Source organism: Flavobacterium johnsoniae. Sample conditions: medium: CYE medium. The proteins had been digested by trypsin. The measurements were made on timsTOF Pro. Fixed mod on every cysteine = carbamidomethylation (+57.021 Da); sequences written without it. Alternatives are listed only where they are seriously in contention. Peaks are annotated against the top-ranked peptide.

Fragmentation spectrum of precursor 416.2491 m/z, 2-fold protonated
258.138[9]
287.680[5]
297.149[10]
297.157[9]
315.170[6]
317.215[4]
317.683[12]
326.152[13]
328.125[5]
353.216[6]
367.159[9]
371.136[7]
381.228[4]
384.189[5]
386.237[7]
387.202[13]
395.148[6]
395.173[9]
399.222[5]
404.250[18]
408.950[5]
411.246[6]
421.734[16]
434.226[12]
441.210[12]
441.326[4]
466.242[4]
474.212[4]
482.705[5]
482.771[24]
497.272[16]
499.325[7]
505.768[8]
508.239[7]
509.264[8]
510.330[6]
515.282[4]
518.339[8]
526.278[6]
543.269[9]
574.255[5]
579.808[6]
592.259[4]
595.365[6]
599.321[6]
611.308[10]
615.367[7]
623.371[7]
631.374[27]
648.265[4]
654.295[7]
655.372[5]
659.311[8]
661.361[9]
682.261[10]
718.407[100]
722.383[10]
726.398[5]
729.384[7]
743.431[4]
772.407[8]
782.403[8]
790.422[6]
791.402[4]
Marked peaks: y3 317.215 | y4 404.250 | y6 631.374 | y7 718.407 | b3 315.170 | b5 515.282 | y4-H2O 386.237 | y5-H2O 499.325 | b3-H2O 297.157 | b5-H2O 497.272
Match: ISNISIGK
P(correct): 95%
Not ruled out: nothing close
Modifications: none
Error: -3.0 ppm
Bond coverage: 5 of 7
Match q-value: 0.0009
Protein's organism: Flavobacterium johnsoniae
Measured neutral mass: 830.484 Da